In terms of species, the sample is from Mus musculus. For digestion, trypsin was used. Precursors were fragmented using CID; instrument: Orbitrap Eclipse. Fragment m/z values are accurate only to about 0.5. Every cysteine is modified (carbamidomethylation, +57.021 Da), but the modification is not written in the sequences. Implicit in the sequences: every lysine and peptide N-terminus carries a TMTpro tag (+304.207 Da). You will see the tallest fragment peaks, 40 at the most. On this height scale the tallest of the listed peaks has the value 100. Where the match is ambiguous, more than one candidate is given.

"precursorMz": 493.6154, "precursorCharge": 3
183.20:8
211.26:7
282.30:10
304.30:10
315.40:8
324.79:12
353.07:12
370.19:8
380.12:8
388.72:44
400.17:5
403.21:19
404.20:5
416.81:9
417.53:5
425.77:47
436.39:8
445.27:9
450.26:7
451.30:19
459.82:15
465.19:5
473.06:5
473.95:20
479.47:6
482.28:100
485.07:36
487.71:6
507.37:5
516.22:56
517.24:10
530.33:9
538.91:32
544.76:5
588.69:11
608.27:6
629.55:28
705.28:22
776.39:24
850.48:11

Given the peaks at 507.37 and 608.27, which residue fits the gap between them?
A difference of 100.90 is observed; it matches threonine (T), residue mass 101.05.

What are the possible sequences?
AMTNQILVER [very strong, 99%]

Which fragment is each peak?
y2 (304.30), y5++ (315.40), y6-H2O++ (370.19), y3 (403.21), y3 13C (404.20), b5-H2O++ (416.81), b5++ (425.77), y7++ (436.39), a2 (479.47), b6++ (482.28), parent-H2O+++ (487.71), b2 (507.37), y4 (516.22), y4 13C (517.24), b7++ (538.91), b8++ (588.69), b3 (608.27), y5 (629.55), b4-NH3 (705.28), b5 (850.48)

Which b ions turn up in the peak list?
b2, b3, b5, b6, b7 and b8.

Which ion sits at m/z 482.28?
It is b6++ at m/z 482.28: the first 6 residues (AMTNQI), charge 2+.